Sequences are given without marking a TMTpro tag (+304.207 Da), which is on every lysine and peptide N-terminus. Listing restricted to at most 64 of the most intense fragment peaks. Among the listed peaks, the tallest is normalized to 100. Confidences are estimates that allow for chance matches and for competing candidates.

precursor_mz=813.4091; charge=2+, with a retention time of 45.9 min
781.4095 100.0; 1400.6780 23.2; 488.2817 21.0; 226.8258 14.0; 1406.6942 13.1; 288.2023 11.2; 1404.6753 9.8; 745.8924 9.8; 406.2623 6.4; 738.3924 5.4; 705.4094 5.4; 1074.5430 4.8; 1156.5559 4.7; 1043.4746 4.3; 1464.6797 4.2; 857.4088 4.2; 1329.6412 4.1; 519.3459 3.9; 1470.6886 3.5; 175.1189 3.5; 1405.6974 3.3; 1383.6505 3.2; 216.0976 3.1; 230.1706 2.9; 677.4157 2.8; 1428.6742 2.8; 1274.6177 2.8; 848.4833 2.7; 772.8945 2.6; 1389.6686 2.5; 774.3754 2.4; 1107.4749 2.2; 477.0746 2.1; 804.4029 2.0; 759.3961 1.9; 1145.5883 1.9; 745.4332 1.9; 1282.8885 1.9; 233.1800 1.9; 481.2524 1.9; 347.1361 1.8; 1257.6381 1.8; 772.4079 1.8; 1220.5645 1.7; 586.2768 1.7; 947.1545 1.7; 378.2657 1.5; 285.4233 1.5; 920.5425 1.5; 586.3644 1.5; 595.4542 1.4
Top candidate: TLGEM[Oxidation]NGDAELR
Reliability: 99%
Competing matches: n/a
Modifications: oxidation on M5
Intensity explained: 58%
Backbone bonds with an ion: 7 of 11
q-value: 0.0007
Precursor neutral mass: 1624.804 Da
Residues the ladder does not order: G3-E4, N6-D8, A9-E10
Annotation:
y1+: 175.1189
y2+: 288.2023
y4+: 488.2817
y7+: 774.3754
y10+: 1107.4749
y11+: 1220.5645
b1+: 406.2623
b2+: 519.3459
b4+: 705.4094
y5-NH3+: 586.2768
y8-CH4SO+: 857.4088
y10-CH4SO+: 1043.4746
y11-CH4SO+: 1156.5559
b8-CH4SO+: 1074.5430
b10-CH4SO+: 1274.6177
a1+: 378.2657
a4+: 677.4157
parent-CH4SO++: 781.4095
parent-H2O++: 804.4029

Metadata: Digested with trypsin. Note that the instrument was Orbitrap Fusion Lumos.